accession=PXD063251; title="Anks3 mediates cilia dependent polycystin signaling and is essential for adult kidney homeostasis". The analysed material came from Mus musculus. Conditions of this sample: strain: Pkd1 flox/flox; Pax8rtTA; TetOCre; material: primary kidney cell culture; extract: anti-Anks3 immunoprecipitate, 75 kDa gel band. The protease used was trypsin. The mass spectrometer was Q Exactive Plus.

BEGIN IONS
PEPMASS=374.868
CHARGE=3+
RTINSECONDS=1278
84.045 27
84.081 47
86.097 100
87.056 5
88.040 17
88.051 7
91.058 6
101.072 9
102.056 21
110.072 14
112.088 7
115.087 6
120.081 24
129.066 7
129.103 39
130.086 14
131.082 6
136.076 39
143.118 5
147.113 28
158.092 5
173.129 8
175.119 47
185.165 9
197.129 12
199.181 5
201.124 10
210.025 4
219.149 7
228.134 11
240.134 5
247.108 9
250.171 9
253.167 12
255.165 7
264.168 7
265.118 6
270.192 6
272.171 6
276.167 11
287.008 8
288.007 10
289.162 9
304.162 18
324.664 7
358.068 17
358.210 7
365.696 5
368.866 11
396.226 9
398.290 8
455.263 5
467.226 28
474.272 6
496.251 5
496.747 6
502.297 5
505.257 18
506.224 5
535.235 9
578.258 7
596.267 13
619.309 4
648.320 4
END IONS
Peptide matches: {"IRKEEYER": "very high"}
Modified residues: none
Monoisotopic mass: 1121.5829 Da
Intensity explained: 52%
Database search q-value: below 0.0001
Source protein: Deoxynucleoside triphosphate triphosphohydrolase SAMHD1 (Samhd1, Q60710)
Residues: 510-517
Annotated peaks: 86.097 imm(L/I), 175.119 y1, 84.081 imm(K-NH3), 136.076 imm(Y), 467.226 y3, 84.045 imm(E-H2O), 102.056 imm(E), 304.162 y2, 505.257 y7++, 596.267 y4, 253.167 b2-NH3, 368.866 parent-H2O+++, 398.290 b3, 255.165 b4-H2O++, 112.088 imm(R-NH3), 264.168 b4++, 578.258 y4-H2O, 270.192 b2, 496.747 y7-NH3++, 158.092 y1-NH3, 496.251 y7-H2O++